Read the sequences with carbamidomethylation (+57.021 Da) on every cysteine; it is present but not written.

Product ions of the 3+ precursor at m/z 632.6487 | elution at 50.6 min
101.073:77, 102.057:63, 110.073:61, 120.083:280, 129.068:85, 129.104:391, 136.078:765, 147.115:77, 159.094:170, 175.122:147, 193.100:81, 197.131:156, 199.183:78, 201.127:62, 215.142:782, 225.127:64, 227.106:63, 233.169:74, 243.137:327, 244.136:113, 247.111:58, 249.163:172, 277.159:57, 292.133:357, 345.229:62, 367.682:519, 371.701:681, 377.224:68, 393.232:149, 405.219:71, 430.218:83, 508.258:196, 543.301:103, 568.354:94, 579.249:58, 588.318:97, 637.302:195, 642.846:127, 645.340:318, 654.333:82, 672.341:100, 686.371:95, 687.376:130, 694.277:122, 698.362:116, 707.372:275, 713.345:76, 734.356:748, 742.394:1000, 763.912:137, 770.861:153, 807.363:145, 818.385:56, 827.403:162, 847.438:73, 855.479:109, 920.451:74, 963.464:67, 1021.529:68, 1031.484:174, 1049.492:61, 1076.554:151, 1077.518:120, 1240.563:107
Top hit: EILN[Deamidated]GKYDDLPEDAFR (0.99)
Mods: deamidation on N4
Elemental formula: C84H126N20O30
Calculated mass: 1894.8949 Da
Intensity explained: 43%
Backbone bonds with an ion: 10 of 15
Protein: ATP synthase subunit beta (atpD, A0AAW8R8P2)
Residues: 443-458
Taxon: Carnobacterium divergens
Precursor neutral mass: 1894.924 Da
Order taken from the database: E1-I2, G5-K6, Y7-D9, A14-F15
Peaks accounted for:
a2 215.142
imm Y 136.078
y6 734.356
y6^2 367.682
b2 243.137
imm F 120.083
y4 508.258
y5 637.302
b9-H2O 1031.484
y14^2 827.403
y13^2 770.861
y3 393.232
y1 175.122
y10 1240.563
y12^2 713.345
y7 847.438
b2-H2O 225.127
int(PE) 227.106
a1 102.057
b9 1049.492

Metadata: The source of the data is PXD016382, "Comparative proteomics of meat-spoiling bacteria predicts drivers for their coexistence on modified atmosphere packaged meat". Sample details: material: bacterial cells; medium: meat simulation medium; time: exponential growth phase. Proteins were proteolysed with trypsin. For these measurements the instrument was Q Exactive HF-X and fragmentation was done by HCD.